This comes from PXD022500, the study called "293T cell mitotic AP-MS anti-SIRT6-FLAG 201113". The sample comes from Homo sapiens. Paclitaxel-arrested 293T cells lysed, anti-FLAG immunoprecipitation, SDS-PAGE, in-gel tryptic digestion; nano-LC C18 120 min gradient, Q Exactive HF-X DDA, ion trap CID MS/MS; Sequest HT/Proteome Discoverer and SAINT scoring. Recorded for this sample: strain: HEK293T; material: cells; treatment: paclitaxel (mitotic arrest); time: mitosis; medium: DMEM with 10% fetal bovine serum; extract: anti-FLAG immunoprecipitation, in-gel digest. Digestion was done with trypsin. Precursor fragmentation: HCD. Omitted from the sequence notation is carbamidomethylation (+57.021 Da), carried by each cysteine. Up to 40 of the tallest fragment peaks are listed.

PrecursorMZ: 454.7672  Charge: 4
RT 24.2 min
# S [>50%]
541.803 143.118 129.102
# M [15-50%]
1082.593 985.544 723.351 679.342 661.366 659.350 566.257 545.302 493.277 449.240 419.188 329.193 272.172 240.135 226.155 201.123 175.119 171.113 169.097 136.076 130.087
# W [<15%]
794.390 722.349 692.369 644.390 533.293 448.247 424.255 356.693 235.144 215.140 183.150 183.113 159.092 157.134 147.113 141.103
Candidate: GLVPKPAAPPTKPTQWK
Confidence: 90%
PTMs: none
Formula: C86H138N22O21
Theoretical neutral mass: 1815.0407 Da
Share of listed intensity explained: 47%
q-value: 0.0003
Source protein: Vasculin (GPBP1, Q86WP2)
Residues: 210-226
Neutral mass: 1815.040 Da
Ion assignments: 147.113 is y1 +K, 659.350 is y5, 985.544 is y8 +PTK, 493.277 is y8^2, 1082.593 is y9 +P, 541.803 is y9^2, 661.366 is y12^2 +PAA, 171.113 is b2 +GL, 129.102 is y1-H2O, 130.087 is y1-NH3, 533.293 is y9-NH3^2, 143.118 is a2, 240.135 is internal PAA, 424.255 is internal PPTK, 159.092 is immonium W